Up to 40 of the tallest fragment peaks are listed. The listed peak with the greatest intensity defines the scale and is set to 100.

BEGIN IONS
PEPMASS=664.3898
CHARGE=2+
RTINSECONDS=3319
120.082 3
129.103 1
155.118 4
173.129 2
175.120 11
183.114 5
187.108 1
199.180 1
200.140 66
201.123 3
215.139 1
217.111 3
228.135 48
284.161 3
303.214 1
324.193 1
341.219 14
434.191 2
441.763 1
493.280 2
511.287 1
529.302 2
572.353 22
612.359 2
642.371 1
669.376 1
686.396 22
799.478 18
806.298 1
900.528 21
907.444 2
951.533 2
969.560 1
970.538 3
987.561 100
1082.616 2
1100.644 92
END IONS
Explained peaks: 175.12 y1; 303.21 y2; 572.35 y5; 686.40 y6; 799.48 y7; 900.53 y8; 987.56 y9; 1100.64 y10; 228.14 b2; 341.22 b3; 529.30 b5; 669.38 y6-NH3; 441.76 y8-H2O(2+); 970.54 y9-NH3; 324.19 b3-NH3; 511.29 b5-H2O; 200.14 a2; 173.13 internal IS-CO; 183.11 internal IS-H2O; 201.12 internal IS; 215.14 internal TL
Possible identities:
- NIISTLNPTAKR [0.99]
Modified residues: none
Formula: C57H102N18O18
Theoretical neutral mass: 1326.7619 Da
Precursor error: +2.3 ppm
Matched intensity: 93%
Protein: Glutaminyl-peptide cyclotransferase (QPCT, Q16769)
Species: Homo sapiens
Precursor neutral mass: 1326.765 Da
Order not fixed by the main ion series: N1-I2, P8-A10

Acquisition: The sample was prepared from Homo sapiens. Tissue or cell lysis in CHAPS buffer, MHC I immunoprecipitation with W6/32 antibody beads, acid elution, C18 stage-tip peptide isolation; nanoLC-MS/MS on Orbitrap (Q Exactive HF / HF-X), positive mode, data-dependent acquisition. Experimental condition: extract: MHC class I immunoprecipitated peptides. The spectra come from peptides that were not subjected to protease digestion.